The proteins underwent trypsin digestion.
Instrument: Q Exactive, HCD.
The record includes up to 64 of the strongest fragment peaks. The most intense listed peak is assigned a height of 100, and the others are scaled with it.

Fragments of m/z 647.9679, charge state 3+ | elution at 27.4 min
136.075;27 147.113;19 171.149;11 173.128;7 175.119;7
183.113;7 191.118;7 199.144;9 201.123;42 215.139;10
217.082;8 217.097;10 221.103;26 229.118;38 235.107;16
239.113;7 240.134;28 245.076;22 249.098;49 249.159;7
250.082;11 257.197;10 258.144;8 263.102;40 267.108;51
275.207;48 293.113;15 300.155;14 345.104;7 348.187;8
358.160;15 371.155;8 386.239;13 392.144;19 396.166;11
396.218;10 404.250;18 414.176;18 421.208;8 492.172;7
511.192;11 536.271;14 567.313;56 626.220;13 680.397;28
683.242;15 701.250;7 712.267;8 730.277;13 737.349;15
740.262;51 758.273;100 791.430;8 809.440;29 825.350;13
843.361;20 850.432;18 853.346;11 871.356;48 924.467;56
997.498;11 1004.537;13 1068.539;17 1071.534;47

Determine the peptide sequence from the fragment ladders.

Precursor at m/z 647.9679 and 3+, hence neutral mass 1940.882 Da.

The y ions, taken from the C-terminus, build up from water plus a proton (19.018):
y1 147.113: +128.095 = K
y2 275.207: +128.094 = K
y3 404.250: +129.043 = E
y4 567.313: +163.063 = Y
y5 680.397: +113.084 = L/I
y6 809.440: +129.043 = maybe E
y7 924.467: +115.027 = D
y8 1071.534: +147.067 = F
From the final y ion to the full peptide (MH+): 870.36 = an unresolved gap

b ladder, read from the N-terminal end, beginning with a proton (1.007):
b2 267.108: +266.101 = a gap that could be E + H
b3 414.176: +147.068 = F
b? 701.250: +287.074 = an unresolved gap
b? 758.273: +57.023 = G
b? 871.356: +113.083 = L/I

What the steps support is (266.101 Da)F(287.074 Da)GLFD(129.043 Da)LYEKK; they leave the rest open. Mass does not tell L from I, so L stands for either.

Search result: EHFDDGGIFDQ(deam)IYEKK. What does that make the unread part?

266.101 = EH (calculated 266.102)
287.074 = DDG (calculated 287.075)
129.043 = Q(deam) (calculated 129.043)
Calculated mass 1940.879 Da; observed 1940.882 Da.

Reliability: very high
Labelled peaks: 136.075 -> immonium Y, 147.113 -> y1, 217.082 -> internal DQ(deam)-CO, 235.107 -> internal FD-CO, 239.113 -> a2, 240.134 -> internal EK-H2O, 245.076 -> internal DQ(deam), 249.098 -> b2-H2O, 257.197 -> y2-H2O, 258.144 -> internal EK, 263.102 -> internal FD, 267.108 -> b2, 275.207 -> y2, 293.113 -> internal YE, 345.104 -> internal DDGG, 358.160 -> internal DQ(deam)I, 386.239 -> y3-H2O, 392.144 -> internal FDQ(deam), 396.166 -> b3-H2O, 396.218 -> y6-H2O++, 404.250 -> y3, 414.176 -> b3, 421.208 -> internal YEK, 511.192 -> b4-H2O, 536.271 -> y8++, 567.313 -> y4, 626.220 -> b5-H2O, 680.397 -> y5, 683.242 -> b6-H2O, 701.250 -> b6, 730.277 -> a7, 740.262 -> b7-H2O, 758.273 -> b7, 791.430 -> y6-H2O, 809.440 -> y6, 843.361 -> a8, 853.346 -> b8-H2O, 871.356 -> b8, 924.467 -> y7, 1071.534 -> y8